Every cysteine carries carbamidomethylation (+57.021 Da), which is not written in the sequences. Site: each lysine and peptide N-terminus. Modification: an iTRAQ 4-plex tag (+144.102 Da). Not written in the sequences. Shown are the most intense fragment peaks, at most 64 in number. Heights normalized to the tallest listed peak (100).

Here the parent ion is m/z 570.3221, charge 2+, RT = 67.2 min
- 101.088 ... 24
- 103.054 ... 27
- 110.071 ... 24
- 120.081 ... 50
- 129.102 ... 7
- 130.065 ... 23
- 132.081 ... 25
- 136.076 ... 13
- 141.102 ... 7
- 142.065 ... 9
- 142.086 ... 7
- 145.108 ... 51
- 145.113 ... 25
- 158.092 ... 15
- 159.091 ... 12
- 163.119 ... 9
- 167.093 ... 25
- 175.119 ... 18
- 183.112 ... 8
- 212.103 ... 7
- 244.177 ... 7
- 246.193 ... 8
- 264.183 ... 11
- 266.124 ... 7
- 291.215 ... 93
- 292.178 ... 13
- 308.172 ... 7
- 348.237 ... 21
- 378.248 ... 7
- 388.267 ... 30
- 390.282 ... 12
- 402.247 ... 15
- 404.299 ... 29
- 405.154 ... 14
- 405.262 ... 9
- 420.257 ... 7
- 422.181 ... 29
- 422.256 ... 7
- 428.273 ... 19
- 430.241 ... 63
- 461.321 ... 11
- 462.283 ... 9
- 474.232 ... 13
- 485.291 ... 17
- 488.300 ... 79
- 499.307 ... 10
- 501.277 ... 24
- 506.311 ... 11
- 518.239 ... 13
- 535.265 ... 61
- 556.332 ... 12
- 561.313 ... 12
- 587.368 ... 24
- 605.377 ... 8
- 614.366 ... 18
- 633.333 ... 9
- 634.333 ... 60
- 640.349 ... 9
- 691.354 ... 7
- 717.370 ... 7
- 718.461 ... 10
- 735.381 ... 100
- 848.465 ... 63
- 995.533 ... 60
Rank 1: FLTVLCSR
Confidence: near certain
Not ruled out: none
PTMs: only the fixed ones
Formula: C48[13C]3H86N13[15N]O13S
Intensity explained: 46%
Cleavages seen: 6 of 7
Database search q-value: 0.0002
Protein match: Annexin A4 (ANXA4, P09525)
Precursor neutral mass: 1138.630 Da
Residues the ladder does not order: C6-S7
Peak labels: 175.119 = y1, 422.181 = y3, 535.265 = y4, 634.333 = y5, 735.381 = y6, 848.465 = y7, 292.178 = b1, 405.262 = b2, 506.311 = b3, 605.377 = b4, 718.461 = b5, 158.092 = y1-NH3, 405.154 = y3-NH3, 518.239 = y4-NH3, 717.370 = y6-H2O, 488.300 = b3-H2O, 587.368 = b4-H2O, 264.183 = a1, 561.313 = prec-H2O^2+, 120.081 = imm. F, 145.108 = tag ion

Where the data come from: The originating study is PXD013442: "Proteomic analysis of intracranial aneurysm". This sample is of Homo sapiens origin. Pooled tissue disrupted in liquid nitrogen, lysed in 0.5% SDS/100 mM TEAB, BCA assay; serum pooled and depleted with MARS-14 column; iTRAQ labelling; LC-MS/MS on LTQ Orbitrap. Sample conditions: material: brain vessel tissue; groups in itraq mix: control and three intracranial aneurysm subgroups (pooled). Cleaved with trypsin. Fragment spectra were generated by HCD and measured on LTQ Orbitrap.